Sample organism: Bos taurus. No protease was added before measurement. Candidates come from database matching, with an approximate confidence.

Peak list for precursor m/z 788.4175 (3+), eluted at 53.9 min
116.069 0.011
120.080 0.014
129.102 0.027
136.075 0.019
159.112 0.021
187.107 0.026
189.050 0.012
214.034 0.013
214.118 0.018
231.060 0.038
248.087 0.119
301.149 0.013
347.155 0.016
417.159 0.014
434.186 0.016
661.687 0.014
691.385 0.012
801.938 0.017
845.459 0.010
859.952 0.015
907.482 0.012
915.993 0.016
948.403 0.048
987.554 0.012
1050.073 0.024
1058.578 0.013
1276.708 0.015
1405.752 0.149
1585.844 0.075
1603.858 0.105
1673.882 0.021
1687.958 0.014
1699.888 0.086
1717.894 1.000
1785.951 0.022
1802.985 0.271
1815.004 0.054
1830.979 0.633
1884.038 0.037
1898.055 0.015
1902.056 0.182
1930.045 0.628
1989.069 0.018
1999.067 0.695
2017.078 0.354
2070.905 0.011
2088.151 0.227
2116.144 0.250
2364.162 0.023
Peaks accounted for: 248.087 y2, 347.155 y3, 434.186 y4, 1276.708 b10, 1405.752 b11, 1603.858 b13, 1717.894 b14, 1830.979 b15, 915.993 b15++, 1930.045 b16, 2017.078 b17, 2116.144 b18, 1058.578 b18++, 231.060 y2-NH3, 417.159 y4-NH3, 1585.844 b13-H2O, 1699.888 b14-H2O, 907.482 b15-NH3++, 1999.067 b17-H2O, 1050.073 b18-NH3++, 1802.985 a15, 1902.056 a16, 2088.151 a18, 159.112 internal-VS-CO, 187.107 internal-VS, 214.118 internal-VN, 301.149 internal-SVN, 120.080 imm. F, 136.075 imm. Y
Peptide call: DIRSKRPFYIEPTNIVSVND
Assignment confidence: probable, 90%
Theoretical neutral mass: 2362.2281 Da; Matched intensity: 93%; Organism: Bos taurus; Order not shown by the fragments: D1-I10, P12-T13, N19-D20